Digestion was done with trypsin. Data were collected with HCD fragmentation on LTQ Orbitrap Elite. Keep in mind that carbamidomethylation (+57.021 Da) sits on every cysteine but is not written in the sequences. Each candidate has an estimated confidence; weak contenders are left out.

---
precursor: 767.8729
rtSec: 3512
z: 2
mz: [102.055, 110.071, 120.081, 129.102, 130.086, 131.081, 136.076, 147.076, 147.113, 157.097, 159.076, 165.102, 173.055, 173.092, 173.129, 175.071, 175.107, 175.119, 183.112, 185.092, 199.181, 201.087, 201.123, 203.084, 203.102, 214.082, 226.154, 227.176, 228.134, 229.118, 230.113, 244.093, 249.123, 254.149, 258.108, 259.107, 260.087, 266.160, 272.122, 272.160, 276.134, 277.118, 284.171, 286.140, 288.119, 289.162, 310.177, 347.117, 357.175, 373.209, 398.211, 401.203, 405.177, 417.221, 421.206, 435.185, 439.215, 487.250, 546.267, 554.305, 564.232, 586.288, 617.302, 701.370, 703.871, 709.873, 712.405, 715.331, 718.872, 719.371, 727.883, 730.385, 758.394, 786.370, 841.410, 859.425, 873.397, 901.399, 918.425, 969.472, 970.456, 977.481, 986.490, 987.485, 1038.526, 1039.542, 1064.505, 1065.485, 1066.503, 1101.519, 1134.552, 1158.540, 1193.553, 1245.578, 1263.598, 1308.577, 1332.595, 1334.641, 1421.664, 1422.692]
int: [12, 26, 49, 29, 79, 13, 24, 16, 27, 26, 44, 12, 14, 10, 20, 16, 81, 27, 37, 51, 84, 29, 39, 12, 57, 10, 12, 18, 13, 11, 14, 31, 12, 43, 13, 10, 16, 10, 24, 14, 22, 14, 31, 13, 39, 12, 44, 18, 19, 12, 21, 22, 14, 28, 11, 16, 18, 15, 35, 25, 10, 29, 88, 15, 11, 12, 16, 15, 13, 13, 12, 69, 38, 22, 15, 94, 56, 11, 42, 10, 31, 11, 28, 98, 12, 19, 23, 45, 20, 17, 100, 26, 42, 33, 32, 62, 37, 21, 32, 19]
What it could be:
1. IIDGAFCGFGGGVHK (prob. 99%)
Share of listed intensity explained: 27%; Backbone bonds with an ion: 10 of 14; Measured neutral mass: 1533.731 Da
Annotated peaks: {"147.113": "y1", "284.171": "y2", "554.305": "y6", "701.370": "y7", "758.394": "y8", "918.425": "y9", "1065.485": "y10", "1193.553": "y12", "1308.577": "y13", "1421.664": "y14", "227.176": "b2", "129.102": "y1-H2O", "130.086": "y1-NH3", "266.160": "y2-H2O", "901.399": "y9-NH3", "199.181": "a2", "244.093": "DGA internal", "276.134": "GAF internal", "286.140": "IDG internal", "357.175": "IDGA internal", "110.071": "immonium H", "120.081": "immonium F"}